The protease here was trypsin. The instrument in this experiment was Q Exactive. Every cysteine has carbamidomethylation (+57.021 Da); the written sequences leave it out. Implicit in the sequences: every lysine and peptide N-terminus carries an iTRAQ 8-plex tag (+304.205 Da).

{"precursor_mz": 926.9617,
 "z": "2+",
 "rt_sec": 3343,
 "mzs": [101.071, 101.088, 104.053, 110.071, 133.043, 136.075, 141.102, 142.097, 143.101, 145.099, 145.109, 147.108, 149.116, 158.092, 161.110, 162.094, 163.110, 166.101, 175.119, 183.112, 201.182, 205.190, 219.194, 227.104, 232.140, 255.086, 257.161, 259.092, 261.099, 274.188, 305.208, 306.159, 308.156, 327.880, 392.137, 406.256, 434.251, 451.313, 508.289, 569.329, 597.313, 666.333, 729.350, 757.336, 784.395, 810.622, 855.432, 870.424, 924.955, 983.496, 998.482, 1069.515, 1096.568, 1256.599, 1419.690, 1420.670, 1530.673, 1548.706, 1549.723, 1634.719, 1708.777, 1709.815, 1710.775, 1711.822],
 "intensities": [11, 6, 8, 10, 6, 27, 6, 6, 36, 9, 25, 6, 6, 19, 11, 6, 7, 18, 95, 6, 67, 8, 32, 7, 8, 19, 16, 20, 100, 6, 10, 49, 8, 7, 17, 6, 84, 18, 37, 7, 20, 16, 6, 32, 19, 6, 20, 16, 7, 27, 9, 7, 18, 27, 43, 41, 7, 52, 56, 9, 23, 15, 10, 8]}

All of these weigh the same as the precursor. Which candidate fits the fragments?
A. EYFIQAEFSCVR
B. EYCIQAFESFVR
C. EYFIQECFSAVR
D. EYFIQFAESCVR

B = EYCIQAFESFVR.

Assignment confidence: 99%
Ion assignments: 101.071 is imm. Q, 133.043 is imm. C(cam), 136.075 is imm. Y, 158.092 is y1-NH3, 175.119 is y1, 257.161 is y2-NH3, 274.188 is y2, 305.208 is intact tag, 406.256 is a1, 434.251 is b1, 508.289 is y4, 569.329 is a2, 597.313 is b2, 729.350 is a3, 757.336 is b3, 784.395 is y6, 855.432 is y7, 870.424 is b4, 983.496 is y8, 998.482 is b5, 1069.515 is b6, 1096.568 is y9, 1256.599 is y10, 1419.690 is y11